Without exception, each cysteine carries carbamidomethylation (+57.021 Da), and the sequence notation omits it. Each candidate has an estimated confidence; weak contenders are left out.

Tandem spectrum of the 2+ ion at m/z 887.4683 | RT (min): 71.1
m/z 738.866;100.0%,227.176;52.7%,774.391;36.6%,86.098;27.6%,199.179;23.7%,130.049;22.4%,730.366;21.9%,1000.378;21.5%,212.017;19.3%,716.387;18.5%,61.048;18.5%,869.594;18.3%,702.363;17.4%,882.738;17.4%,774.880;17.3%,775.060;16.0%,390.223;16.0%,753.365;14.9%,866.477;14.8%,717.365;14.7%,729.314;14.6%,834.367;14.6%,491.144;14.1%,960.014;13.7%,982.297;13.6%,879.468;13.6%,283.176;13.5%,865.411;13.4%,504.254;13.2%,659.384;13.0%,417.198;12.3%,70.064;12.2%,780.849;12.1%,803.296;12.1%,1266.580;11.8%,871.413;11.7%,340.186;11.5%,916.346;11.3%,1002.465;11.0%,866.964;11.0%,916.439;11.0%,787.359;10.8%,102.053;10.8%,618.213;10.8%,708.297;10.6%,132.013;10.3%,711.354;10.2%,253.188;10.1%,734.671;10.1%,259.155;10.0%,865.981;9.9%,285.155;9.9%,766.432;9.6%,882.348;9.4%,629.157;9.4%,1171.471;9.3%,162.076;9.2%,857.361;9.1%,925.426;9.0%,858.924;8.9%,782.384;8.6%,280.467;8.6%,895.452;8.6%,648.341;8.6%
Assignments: y5 at 659.38; y7 +YG at 879.47; y10 +EEE at 1266.58; y12++ +PL at 738.87; y13++ +A at 774.39; b2 +II at 227.18; b7 at 766.43; y12-NH3++ at 730.37; a2 at 199.18; int(PLE) at 340.19; imm P at 70.06; imm L/I at 86.10
Top hit: IIAPLEEEYGVDK[+43.0058]VR - doubtful
Observed mass: 1772.922 Da

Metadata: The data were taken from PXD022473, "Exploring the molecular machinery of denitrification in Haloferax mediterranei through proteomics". This one is from Haloferax mediterranei ATCC 33500. Protein cleavage by trypsin. Fragmentation technique: CID.